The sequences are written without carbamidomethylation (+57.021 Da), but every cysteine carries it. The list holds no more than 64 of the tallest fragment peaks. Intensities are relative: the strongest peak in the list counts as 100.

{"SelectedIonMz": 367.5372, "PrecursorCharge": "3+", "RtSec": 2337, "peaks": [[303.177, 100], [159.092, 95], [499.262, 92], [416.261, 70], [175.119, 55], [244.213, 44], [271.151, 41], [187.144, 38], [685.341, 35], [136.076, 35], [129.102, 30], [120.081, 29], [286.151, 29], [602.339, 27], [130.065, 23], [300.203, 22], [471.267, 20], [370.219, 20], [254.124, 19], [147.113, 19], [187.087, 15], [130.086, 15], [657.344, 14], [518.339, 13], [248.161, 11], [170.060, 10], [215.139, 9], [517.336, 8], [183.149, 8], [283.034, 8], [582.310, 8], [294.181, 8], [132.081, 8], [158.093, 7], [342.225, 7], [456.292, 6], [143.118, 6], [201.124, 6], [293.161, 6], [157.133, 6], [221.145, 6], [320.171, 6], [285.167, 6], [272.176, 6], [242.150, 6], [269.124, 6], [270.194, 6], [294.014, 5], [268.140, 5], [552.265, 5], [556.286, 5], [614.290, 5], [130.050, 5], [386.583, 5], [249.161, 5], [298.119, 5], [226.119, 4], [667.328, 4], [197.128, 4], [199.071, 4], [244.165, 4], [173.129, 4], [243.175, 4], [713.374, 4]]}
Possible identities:
* NRVEWIQR (99%)
PTMs: none; Formula: C48H77N17O13; Mass error: +1.0 ppm; Share of listed intensity explained: 58%; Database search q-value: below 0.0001; Protein match: RNA helicase (EHI_093900, C4LYI1); Residues: 268-275; Protein's organism: Entamoeba histolytica; Measured neutral mass: 1099.590 Da; Stretches of unproven order: N1-R2
Identified fragments:
y2: 303.177
W immonium: 159.092
b4: 499.262
y3: 416.261
y1: 175.119
b2: 271.151
b5: 685.341
y2-NH3: 286.151
y4: 602.339
a4: 471.267
b3: 370.219
b2-NH3: 254.124
a5: 657.344
y1-NH3: 158.093
a3: 342.225
y4-NH3++: 293.161
y2-H2O: 285.167
int. IQ: 242.150
b5-H2O: 667.328
y5-H2O: 713.374

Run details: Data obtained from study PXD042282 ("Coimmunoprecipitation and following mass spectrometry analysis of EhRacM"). The sample is from Entamoeba histolytica HM-1:IMSS. Recorded for this sample: strain: HM-1:IMSS; material: trophozoites; genotype: HA-EhRacM overexpression; treatment: DSP crosslinking; medium: BIS medium; extract: anti-HA co-immunoprecipitation eluate. The enzyme used for digestion was trypsin. The instrument was Orbitrap Fusion Lumos.